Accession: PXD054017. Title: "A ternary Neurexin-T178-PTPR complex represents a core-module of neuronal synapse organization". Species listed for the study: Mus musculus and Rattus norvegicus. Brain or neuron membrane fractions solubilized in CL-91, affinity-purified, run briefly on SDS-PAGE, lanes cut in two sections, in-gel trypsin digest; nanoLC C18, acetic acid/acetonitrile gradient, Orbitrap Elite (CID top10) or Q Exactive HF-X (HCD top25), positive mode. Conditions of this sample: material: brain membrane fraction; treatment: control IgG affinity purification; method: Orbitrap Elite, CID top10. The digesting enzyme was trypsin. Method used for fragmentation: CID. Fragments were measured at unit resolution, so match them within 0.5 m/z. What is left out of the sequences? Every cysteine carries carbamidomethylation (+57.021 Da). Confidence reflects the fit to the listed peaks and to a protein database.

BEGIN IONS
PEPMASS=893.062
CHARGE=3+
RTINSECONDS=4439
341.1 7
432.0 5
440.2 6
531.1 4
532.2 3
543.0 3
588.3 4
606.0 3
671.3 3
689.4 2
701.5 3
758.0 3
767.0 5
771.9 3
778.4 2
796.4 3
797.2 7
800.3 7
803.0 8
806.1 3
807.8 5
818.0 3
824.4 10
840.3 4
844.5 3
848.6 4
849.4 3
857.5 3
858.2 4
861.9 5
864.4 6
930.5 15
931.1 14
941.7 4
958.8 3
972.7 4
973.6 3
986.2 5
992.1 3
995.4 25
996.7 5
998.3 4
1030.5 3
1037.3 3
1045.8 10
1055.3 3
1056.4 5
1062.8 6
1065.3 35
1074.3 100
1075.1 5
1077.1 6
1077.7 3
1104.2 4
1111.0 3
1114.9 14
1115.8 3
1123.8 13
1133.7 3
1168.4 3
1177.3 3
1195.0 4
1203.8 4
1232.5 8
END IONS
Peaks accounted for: 767.0 y12^2, 824.4 y13^2, 930.5 y15^2, 995.4 y16^2, 1045.8 y17^2, 1074.3 y18^2, 1123.8 y19^2, 432.0 b3, 531.1 b4, 588.3 b5, 1030.5 b9, 1065.3 y18-H2O^2, 800.3 b7-H2O, 1114.9 y19-H2O^2 or y19-NH3^2
Hits:
* [Gln->pyro-Glu]-QCCVGTELVDWMIQQTSCVHSR [probable, 90%]
Modified residues: cyclisation to pyroglutamate on the N-terminus
Explained intensity: 55%
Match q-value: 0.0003
Measured neutral mass: 2676.164 Da